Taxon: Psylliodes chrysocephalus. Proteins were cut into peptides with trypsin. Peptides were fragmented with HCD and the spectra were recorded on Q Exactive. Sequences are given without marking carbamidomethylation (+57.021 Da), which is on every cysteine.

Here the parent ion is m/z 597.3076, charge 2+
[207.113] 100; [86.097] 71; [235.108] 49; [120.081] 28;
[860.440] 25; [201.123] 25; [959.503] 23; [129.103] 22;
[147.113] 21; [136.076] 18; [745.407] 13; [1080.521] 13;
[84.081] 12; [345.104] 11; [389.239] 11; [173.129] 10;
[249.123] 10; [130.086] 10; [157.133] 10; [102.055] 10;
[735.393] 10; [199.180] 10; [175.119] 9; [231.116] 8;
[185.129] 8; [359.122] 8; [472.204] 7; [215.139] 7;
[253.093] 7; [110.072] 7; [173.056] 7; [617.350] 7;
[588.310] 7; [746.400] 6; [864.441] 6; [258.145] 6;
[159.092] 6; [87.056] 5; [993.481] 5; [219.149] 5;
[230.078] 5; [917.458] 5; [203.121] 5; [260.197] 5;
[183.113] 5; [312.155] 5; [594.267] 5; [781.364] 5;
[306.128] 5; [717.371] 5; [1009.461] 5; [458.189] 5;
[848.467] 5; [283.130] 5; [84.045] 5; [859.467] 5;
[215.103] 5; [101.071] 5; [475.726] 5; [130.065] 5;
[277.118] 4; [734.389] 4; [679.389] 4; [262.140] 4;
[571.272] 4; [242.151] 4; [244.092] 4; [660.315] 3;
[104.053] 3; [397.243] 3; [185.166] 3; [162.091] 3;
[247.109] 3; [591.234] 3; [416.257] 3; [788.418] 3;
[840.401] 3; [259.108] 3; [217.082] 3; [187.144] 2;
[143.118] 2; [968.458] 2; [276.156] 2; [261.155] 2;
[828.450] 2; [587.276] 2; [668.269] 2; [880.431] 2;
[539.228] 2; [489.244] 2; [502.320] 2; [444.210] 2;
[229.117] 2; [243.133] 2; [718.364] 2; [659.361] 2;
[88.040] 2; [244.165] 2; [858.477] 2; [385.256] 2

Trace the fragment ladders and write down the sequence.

At charge 2+, a precursor m/z of 597.3076 gives a neutral mass of 1192.601 Da.

y series, read from the C-terminus, beginning at water plus a proton (19.018):
y1 147.113: +128.095 = K
y2 276.156: +129.043 = E
y3 389.239: +113.083 = L/I
y4 502.320: +113.081 = L/I
y5 617.350: +115.030 = D
y6 745.407: +128.057 = Q
y7 860.440: +115.033 = D
y8 959.503: +99.063 = V
Taking the last y ion from MH+ leaves 234.10 = a gap, perhaps A + Y, or F + S, or H + P

Partial sequence: [234.10 Da]VDQDLLEK. Leu and Ile weigh the same, so both are written L.

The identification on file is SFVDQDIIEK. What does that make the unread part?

234.10 Da is SF, whose residues add up to 234.100.
Its calculated mass is 1192.598 Da, and the precursor gives 1192.601.

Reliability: near certain, 99%
Fragment matches:
a2 207.113
imm L/I 86.097
b2 235.108
imm F 120.081
y7 860.440
int DI-CO 201.123
y8 959.503
y1-H2O 129.103
y1 147.113
y6 745.407
imm K-NH3 84.081
y3 389.239
y1-NH3 130.086
imm E 102.055
int DQD 359.122
int DQDI 472.204
int IE-CO 215.139
y5 617.350
y2-H2O 258.145
int VDQD 458.189
imm E-H2O 84.045
int VD 215.103
imm Q 101.071
int DQ 244.092
y2 276.156
y4 502.320
int DI 229.117
int IE 243.133
imm D 88.040